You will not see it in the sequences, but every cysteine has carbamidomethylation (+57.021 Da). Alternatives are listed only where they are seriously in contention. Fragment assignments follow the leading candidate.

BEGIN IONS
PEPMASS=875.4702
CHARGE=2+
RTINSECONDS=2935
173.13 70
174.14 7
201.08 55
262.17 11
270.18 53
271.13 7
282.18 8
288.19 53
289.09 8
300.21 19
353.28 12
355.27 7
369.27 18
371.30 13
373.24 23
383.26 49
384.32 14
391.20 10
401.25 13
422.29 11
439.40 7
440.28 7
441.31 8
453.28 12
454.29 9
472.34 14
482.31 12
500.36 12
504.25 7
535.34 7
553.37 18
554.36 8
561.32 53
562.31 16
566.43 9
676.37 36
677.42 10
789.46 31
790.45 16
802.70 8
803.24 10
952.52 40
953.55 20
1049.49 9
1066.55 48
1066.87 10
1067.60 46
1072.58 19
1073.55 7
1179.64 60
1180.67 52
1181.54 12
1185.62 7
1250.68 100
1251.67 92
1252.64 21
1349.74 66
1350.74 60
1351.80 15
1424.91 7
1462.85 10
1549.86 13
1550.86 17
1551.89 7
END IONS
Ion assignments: 262.17 y2 +DK, 391.20 y3 +E, 504.25 y4 +L, 561.32 y5 +G, 676.37 y6 +D, 789.46 y7 +L, 952.52 y8 +Y, 1066.55 y9 +N, 1179.64 y10 +L, 1250.68 y11 +A, 1349.74 y12 +V, 1462.85 y13 +I, 1549.86 y14 +S, 201.08 b2 +SI, 288.19 b3 +S, 401.25 b4 +I, 500.36 b5 +V, 1049.49 y9-NH3, 270.18 b3-H2O, 383.26 b4-H2O, 482.31 b5-H2O, 553.37 b6-H2O, 173.13 a2, 472.34 a5, 373.24 a4 or y3-H2O, 384.32 b4-H2O iso1, 562.31 y5 iso1, 677.42 y6 iso1, 790.45 y7 iso1, 953.55 y8 iso1, 1180.67 y10 iso1, 1251.67 y11 iso1, 1350.74 y12 iso1
Call: SISIVALNYLDGLEDK
Reliability: high
Also possible: nothing close
Mods: none
Molecular formula: C78H128N18O27
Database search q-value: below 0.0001
Protein match: Serine--pyruvate transaminase (Nmar_1731, A9A2V0)
Location: 293-308
Order taken from the database: S1-I2, D15-K16

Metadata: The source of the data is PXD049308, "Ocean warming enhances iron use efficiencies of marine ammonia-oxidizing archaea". Sample organism: Nitrosopumilus maritimus SCM1. Recorded for this sample: strain: SCM1; material: whole cells; medium: trace metal clean medium with 1 mM ammonia. The sample was digested using trypsin. Acquisition instrument: Orbitrap Fusion. Expect fragment mass errors of up to 0.5 m/z.